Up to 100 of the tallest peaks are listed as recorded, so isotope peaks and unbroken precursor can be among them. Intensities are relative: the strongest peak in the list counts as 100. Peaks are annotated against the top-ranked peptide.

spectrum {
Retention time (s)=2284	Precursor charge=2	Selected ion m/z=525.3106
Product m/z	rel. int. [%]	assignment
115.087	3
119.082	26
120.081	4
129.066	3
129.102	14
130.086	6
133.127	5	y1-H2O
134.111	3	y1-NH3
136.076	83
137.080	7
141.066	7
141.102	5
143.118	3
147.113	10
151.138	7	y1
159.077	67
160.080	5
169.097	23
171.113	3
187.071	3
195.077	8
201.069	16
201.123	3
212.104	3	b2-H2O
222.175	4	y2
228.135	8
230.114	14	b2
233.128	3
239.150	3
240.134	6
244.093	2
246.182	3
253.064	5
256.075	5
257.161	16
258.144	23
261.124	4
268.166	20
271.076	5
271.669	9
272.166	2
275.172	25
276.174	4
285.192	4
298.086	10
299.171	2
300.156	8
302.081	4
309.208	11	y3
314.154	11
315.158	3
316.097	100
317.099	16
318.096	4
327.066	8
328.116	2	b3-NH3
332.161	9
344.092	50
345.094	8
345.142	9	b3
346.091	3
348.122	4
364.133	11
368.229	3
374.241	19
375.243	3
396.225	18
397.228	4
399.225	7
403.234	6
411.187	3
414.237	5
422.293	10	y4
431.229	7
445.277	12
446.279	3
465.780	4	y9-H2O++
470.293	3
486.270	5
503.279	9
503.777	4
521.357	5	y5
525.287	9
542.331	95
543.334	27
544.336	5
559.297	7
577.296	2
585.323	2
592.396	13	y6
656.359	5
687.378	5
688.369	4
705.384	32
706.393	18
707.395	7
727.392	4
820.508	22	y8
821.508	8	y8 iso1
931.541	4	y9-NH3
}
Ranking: {"TQDIAVISAK[+4.0251]": 0.90}
PTMs: a SILAC label on K10; Elemental formula: C45H76[2H]4N12O16; Theoretical neutral mass: 1048.6066 Da; Mass error: +0.0 ppm; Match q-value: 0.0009; Organism: Homo sapiens; Precursor neutral mass: 1048.607 Da; Order not fixed by the main ion series: T1-Q2

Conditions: Sample: Homo sapiens. Sample conditions: strain: HAP1; material: cells; dose: 5 µM; time: 4 hours; extract: diGly (ubiquitin remnant) peptide enrichment. Proteolytic enzyme: trypsin. Instrument: Q Exactive Plus; fragmentation: HCD.